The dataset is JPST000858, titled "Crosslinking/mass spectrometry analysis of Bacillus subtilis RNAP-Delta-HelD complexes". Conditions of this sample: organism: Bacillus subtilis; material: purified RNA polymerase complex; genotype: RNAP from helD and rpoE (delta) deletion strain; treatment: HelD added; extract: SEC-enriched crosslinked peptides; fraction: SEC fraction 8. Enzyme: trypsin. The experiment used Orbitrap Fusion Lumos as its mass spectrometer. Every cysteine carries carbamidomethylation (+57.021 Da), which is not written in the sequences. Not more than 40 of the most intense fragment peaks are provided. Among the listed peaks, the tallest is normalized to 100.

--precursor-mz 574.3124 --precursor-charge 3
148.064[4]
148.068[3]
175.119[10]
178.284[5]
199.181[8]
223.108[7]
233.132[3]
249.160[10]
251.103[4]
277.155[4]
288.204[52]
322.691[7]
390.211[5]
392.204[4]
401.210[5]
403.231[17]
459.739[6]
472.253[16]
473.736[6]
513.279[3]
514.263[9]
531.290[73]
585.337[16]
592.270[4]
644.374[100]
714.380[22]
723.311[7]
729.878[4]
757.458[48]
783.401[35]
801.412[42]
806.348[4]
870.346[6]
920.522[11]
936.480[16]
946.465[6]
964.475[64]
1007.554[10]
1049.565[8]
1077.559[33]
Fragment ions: 175.119 [y1]; 223.108 [internal SY-CO]; 249.160 [internal YL-CO]; 251.103 [internal SY]; 277.155 [internal YL]; 288.204 [y2]; 322.691 [y5^2+]; 392.204 [b7-H2O^2+]; 401.210 [b7^2+]; 403.231 [y3]; 472.253 [b4]; 473.736 [b8-H2O^2+]; 513.279 [y4-H2O]; 514.263 [y4-NH3]; 531.290 [y4]; 585.337 [b5]; 644.374 [y5]; 714.380 [b6]; 757.458 [y6]; 783.401 [b7-H2O]; 801.412 [b7]; 920.522 [y7]; 936.480 [a8]; 946.465 [b8-H2O]; 964.475 [b8]; 1007.554 [y8]; 1049.565 [a9]; 1077.559 [b9]
Best candidate: LRSDIESYLIQDLR
ID confidence: 99%
Mods: none
Formula: C75H125N21O25
Calculated mass: 1719.9155 Da
Precursor mass error: -0.1 ppm
Explained intensity: 92%
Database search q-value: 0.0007
Residues the ladder does not order: L1-D4